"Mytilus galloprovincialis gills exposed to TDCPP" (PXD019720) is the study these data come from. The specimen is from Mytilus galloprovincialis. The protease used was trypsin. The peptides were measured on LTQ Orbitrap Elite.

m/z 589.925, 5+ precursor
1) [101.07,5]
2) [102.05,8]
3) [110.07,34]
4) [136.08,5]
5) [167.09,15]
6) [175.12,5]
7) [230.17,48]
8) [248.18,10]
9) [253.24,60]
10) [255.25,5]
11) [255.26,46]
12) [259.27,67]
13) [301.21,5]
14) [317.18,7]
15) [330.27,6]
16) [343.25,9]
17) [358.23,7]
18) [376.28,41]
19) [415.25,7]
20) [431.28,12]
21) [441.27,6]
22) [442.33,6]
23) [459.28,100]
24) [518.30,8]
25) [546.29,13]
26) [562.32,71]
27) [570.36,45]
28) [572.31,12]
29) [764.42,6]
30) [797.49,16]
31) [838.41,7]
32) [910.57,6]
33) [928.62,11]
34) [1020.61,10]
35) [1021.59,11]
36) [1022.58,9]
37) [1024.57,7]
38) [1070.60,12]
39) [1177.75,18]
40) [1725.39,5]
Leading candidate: (tmt)-LVK(tmt)EPNNQGGNEHC(cam)INIH(cam)K(tmt)
Confidence in the match: possible, 40%
Not ruled out: none close
Peak identities:
ion	m/z
Q immonium	101.07
E immonium	102.05
H immonium	110.07
whole tag	230.17
b1	343.25
y1	376.28
b2	442.33
y2	570.36
y4	797.49
y12-NH3^2	838.41
y5	910.57
b4	928.62
y6	1070.60